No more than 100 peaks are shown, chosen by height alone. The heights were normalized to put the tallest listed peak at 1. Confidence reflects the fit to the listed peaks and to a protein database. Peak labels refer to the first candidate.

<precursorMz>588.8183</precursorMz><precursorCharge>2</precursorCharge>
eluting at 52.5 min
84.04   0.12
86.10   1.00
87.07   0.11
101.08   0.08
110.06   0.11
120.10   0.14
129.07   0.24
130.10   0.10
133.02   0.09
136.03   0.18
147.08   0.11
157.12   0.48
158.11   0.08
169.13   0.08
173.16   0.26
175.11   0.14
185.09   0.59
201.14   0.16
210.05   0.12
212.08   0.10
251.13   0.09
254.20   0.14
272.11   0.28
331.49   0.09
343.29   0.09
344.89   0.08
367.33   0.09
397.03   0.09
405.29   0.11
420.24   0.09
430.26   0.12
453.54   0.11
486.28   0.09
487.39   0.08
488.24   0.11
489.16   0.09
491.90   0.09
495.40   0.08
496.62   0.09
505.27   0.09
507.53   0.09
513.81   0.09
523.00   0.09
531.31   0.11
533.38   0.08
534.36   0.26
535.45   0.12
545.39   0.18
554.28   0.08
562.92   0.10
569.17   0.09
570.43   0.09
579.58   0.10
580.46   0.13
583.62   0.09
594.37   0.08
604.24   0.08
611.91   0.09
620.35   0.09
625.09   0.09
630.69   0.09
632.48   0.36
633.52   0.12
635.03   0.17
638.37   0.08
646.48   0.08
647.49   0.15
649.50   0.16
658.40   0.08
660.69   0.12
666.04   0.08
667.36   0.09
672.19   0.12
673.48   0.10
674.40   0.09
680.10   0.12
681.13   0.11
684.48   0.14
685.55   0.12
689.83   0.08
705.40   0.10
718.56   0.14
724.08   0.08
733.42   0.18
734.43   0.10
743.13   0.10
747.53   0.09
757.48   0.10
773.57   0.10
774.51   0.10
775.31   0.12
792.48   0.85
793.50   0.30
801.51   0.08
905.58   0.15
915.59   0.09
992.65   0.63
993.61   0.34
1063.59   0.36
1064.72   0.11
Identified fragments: 147.08 (y1) | 157.12 (a2) | 185.09 (b2) | 254.20 (b3-H2O) | 367.33 (b4-H2O) | 430.26 (y4) | 545.39 (y5 or b5) | 632.48 (y6) | 633.52 (y6 M+1) | 774.51 (y7-H2O) | 792.48 (y7) | 793.50 (y7 M+1) | 905.58 (y8) | 992.65 (y9) | 993.61 (y9 M+1) | 1063.59 (y10) | 1064.72 (y10 M+1)
Putative peptide: IASLC[Carbamidomethyl]SDGILK
Confidence: confident
Molecular formula: C50H89N13O17S; Calculated monoisotopic mass: 1175.6220 Da; Error: +0.0 ppm; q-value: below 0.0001; Species: Toxoplasma gondii; Observed mass: 1175.622 Da

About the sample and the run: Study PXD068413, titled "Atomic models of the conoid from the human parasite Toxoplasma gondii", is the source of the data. This sample is of Toxoplasma gondii origin. Proteins were subjected to digestion with trypsin. The spectra were recorded on Orbitrap Eclipse. Fragment masses are of low resolution, good to about 0.5 m/z.